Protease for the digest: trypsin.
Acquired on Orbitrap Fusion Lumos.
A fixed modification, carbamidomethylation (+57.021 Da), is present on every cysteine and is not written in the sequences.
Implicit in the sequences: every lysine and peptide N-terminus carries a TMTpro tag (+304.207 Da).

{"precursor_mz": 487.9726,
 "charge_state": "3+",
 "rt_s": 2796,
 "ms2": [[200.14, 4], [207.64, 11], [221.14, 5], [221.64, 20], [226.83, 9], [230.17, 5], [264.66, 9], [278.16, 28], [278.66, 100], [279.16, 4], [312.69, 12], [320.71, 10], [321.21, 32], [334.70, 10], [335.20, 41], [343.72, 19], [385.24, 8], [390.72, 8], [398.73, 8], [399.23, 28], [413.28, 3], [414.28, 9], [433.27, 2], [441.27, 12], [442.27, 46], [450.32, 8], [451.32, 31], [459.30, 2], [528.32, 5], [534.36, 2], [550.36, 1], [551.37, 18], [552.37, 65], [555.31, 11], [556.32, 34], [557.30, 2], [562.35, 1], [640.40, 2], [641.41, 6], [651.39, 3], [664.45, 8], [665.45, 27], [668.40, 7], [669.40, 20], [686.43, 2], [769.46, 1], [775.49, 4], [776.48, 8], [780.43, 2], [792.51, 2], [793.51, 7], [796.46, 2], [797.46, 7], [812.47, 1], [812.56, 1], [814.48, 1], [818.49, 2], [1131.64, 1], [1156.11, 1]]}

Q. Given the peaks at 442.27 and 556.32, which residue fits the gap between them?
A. The peaks are 114.05 apart, matching asparagine (N) with residue mass 114.04.

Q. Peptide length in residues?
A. Residue count: 7.

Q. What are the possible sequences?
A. HNLQITK - 0.99

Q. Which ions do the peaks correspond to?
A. 451.32 -> y1; 552.37 -> y2; 665.45 -> y3; 793.51 -> y4; 442.27 -> b1; 221.64 -> b1 2+; 556.32 -> b2; 278.66 -> b2 2+; 669.40 -> b3; 335.20 -> b3 2+; 797.46 -> b4; 399.23 -> b4 2+; 534.36 -> y2-H2O; 776.48 -> y4-NH3; 651.39 -> b3-H2O; 780.43 -> b4-NH3; 390.72 -> b4-NH3 2+; 414.28 -> a1; 528.32 -> a2; 641.41 -> a3; 769.46 -> a4

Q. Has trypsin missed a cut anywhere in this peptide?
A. None were missed.

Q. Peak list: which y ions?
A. y1, y2, y3 and y4.